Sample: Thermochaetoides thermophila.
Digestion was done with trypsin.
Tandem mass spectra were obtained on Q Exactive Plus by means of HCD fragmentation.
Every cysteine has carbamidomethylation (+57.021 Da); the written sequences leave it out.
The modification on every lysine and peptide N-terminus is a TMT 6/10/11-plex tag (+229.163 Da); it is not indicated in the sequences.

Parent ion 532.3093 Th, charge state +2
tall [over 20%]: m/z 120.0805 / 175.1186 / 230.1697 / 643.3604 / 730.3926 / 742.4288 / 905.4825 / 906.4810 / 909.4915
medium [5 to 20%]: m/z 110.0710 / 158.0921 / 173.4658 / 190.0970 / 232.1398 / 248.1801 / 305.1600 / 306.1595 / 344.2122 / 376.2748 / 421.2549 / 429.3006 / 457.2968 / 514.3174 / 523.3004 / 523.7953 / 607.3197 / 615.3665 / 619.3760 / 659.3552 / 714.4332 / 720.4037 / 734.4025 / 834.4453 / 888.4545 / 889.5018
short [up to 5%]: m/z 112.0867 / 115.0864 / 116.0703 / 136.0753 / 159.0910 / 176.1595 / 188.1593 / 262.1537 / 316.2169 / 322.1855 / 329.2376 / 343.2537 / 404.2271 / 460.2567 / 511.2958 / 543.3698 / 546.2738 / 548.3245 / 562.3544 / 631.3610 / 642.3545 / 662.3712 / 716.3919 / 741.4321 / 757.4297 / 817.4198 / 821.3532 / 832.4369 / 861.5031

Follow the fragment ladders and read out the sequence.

Converting the precursor at m/z 532.3093 (2+) to neutral mass gives 1062.604 Da.

Starting from water plus a proton (19.018), the y series reads from the C-terminus:
y1 175.1186: +156.1008 = R
y2 322.1855: +147.0669 = F
y3 421.2549: +99.0694 = V
y? 607.3197: +186.0648 = a gap that fits W, or A + D, or E + G (order open)
y? 720.4037: +113.0840 = L/I
Subtract the last y ion from the whole peptide (MH+): 343.21 = N with the terminal +229.16

b fragments, read from the N-terminus, starting with one proton (1.007):
b1 344.2122: +343.2049 = N with the terminal +229.16
b2 457.2968: +113.0846 = L/I
b3 514.3174: +57.0206 = G
b4 643.3604: +129.0430 = E
b5 742.4288: +99.0684 = V
b6 889.5018: +147.0730 = F
Step from the final b ion to the whole peptide (MH+ - H2O): 156.10 = R

Peptide matched to the spectrum: NIGEVFR, computed mass 1062.602 Da. The ladders do not distinguish L from I.

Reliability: 0.99
Interpreted peaks:
175.1186: y_1
322.1855: y_2
421.2549: y_3
607.3197: y_5
720.4037: y_6
344.2122: b_1
457.2968: b_2
514.3174: b_3
643.3604: b_4
742.4288: b_5
889.5018: b_6
158.0921: y_1-NH3
305.1600: y_2-NH3
404.2271: y_3-NH3
316.2169: a_1
429.3006: a_2
615.3665: a_4
714.4332: a_5
861.5031: a_6
523.3004: precursor-H2O^2+
523.7953: precursor-NH3^2+
112.0867: imm. R-NH3
120.0805: imm. F
230.1697: tag ion